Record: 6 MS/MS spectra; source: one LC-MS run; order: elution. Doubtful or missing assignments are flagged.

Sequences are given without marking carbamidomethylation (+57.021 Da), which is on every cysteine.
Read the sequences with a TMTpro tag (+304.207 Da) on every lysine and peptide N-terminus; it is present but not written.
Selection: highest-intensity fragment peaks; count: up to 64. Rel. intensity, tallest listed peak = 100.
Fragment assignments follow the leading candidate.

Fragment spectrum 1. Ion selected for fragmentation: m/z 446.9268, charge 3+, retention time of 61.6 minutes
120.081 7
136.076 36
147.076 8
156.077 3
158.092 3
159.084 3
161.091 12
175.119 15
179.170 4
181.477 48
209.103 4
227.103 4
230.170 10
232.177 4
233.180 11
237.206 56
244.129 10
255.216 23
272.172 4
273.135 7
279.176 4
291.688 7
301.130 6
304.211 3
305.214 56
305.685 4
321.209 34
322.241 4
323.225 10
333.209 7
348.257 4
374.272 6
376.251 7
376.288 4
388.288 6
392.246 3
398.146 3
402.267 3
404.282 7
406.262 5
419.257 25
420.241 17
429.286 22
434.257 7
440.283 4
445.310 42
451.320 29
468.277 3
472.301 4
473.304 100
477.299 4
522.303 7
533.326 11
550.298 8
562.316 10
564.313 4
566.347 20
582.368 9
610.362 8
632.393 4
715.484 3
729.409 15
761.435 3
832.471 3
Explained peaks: none made
Match: unknown

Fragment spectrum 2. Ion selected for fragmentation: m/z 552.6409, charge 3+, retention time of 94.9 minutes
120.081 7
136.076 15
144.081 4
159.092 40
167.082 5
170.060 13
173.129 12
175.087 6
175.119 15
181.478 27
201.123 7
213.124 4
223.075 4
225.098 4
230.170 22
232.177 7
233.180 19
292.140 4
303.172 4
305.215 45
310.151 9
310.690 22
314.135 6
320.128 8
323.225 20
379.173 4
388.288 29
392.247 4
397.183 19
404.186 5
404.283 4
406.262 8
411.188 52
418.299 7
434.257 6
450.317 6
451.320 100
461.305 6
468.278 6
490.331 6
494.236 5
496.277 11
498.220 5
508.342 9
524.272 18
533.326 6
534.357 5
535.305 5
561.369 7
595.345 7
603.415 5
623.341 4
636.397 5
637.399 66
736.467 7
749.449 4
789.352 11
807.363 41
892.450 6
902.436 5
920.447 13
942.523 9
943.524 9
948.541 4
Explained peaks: none made
Match: none found

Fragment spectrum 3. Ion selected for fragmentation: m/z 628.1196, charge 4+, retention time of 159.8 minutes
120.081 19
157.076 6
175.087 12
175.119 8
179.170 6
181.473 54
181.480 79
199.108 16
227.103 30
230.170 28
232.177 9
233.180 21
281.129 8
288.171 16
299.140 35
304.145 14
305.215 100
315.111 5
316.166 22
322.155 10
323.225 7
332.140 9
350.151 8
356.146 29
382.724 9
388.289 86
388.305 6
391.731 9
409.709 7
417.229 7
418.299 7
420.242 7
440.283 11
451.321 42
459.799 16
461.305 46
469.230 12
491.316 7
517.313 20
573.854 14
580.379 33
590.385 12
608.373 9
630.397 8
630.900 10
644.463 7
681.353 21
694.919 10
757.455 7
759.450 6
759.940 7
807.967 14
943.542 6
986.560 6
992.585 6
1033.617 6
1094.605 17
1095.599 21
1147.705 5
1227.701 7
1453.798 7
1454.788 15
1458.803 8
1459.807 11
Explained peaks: none made
Match: no confident match

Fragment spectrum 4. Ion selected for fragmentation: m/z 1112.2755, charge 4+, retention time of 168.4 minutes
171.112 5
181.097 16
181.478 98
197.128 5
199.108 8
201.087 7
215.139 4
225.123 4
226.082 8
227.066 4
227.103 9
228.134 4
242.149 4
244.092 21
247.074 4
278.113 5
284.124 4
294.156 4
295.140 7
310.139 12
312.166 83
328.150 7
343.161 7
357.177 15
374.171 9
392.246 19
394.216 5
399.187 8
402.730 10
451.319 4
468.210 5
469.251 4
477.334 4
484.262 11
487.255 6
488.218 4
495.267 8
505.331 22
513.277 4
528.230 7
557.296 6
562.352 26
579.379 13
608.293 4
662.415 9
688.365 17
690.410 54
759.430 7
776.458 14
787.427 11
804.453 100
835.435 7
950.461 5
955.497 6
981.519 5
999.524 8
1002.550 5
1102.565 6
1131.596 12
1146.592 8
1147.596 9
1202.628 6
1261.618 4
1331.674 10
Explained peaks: none made
Match: unassigned

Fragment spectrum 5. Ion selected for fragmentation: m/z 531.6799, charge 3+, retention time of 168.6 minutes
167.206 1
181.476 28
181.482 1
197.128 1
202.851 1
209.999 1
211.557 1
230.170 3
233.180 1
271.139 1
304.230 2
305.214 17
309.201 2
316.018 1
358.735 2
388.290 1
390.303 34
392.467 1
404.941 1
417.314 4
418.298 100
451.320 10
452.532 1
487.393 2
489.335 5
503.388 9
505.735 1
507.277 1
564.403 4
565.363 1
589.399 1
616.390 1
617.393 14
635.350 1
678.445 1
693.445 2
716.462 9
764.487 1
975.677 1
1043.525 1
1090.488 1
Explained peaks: none made
Match: unidentified

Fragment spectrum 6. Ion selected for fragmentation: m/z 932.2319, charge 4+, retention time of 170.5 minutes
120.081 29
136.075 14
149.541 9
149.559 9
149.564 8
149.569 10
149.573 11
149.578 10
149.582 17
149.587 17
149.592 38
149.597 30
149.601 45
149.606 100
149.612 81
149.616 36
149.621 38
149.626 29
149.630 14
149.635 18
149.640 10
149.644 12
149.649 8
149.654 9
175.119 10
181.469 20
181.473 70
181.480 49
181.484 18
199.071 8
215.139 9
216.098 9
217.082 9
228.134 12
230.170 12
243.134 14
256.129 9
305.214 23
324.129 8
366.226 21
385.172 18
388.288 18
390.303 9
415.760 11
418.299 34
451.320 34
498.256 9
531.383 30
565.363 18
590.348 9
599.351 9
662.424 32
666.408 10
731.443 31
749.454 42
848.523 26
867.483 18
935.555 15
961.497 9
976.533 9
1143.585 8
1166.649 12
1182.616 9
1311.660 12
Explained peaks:
451.320,y1+ +K
565.363,y2+ +N
666.408,y3+ +T
867.483,y5+ +SN
1166.649,y7+ +WL
418.299,b1+ +L
531.383,b2+ +L
662.424,b3+ +M
749.454,b4+ +S
848.523,b5+ +V
935.555,b6+ +S
1182.616,b8+ +CS
1311.660,b9+ +E
731.443,b4-H2O+
390.303,a1+
324.129,int. GEH
305.214,cleaved tag
Match: LLMSVSCSELESQLNQLGEHWLSNTNK [near certain]
Modified residues: only the fixed ones
Protein: Nesprin-1 (Syne1, Q6ZWR6)

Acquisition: The study's record names Homo sapiens and Mus musculus. Experimental condition: run type: fraction series; material: hippocampus; tmt channels: wild type and Crbn knockout mice (4 each); fraction: 7. Proteins were digested with trypsin. Instrument used: Orbitrap Eclipse. Fragmentation used: HCD.